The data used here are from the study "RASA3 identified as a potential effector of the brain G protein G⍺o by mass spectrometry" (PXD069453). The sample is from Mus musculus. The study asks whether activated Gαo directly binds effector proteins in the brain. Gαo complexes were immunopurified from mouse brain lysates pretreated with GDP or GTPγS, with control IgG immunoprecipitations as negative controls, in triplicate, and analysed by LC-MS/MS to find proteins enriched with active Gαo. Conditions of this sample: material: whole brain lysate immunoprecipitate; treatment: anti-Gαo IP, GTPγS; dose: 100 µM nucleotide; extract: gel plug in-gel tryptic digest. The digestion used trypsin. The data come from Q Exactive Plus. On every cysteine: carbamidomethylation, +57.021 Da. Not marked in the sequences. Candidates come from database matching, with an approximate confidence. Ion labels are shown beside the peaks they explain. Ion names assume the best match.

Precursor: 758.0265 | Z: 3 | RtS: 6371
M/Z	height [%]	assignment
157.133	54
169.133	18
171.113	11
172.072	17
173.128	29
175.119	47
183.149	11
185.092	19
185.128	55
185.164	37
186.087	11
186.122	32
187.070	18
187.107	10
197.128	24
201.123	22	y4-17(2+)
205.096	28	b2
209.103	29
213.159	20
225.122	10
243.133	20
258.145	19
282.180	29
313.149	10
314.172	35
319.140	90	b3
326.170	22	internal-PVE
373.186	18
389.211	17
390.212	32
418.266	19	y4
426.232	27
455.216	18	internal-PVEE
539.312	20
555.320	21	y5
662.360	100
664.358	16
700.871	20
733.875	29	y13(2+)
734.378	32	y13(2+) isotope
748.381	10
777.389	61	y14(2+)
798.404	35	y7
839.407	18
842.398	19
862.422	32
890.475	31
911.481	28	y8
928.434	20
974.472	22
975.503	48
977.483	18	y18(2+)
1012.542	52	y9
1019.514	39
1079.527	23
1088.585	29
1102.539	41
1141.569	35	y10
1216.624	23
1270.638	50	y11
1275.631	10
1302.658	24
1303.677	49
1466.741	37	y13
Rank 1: FGNVDADSPVEETIQDHSALK (0.99)
Molecular formula: C97H150N26O37 | Calculated mass: 2271.0655 Da | Backbone bonds with an ion: 11 of 20 | Protein match: DmX-like protein 2 (Dmxl2, Q8BPN8) | Residues: 1281-1301 | Species: Mus musculus | Measured neutral mass: 2271.058 Da | Stretches of unproven order: F1-G2, V4-D7, P9-V10, Q15-D16, S18-K21